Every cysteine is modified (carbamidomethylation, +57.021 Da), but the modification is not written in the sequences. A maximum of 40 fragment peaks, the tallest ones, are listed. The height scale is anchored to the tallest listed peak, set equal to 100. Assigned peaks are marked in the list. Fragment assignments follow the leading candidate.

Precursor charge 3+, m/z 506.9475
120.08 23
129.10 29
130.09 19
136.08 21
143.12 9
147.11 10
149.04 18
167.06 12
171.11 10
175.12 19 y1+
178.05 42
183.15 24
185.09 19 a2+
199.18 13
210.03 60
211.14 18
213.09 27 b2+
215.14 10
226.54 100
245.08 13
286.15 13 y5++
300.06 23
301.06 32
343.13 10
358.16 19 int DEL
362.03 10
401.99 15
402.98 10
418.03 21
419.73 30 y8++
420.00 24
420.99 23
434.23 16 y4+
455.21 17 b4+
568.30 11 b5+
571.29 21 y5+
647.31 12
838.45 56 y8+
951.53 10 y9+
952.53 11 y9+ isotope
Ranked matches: {"PDELIIPAVHGTTR": "almost certain, 99%"}
Formula: C67H111N19O21
Calculated monoisotopic mass: 1517.8202 Da
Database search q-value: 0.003
Protein: NAD-binding protein (FOMPIDRAFT_162620, S8F2T9)
Position in protein: 95-108
Peptide ends: one end was not made by the enzyme
Stretches of unproven order: P1-D2, E3-L4, P7-V9, G11-T13

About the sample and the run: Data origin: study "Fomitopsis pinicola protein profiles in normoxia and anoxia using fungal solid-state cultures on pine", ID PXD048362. The sample material stems from Fomitopsis pinicola. Proteins run briefly into SDS-PAGE, excised as a single band, trypsin digested; peptides analysed by LC-MS/MS on an Orbitrap (Q-Exactive HF / Exploris 480). Protein digestion was performed with trypsin. Run on Orbitrap Exploris 480.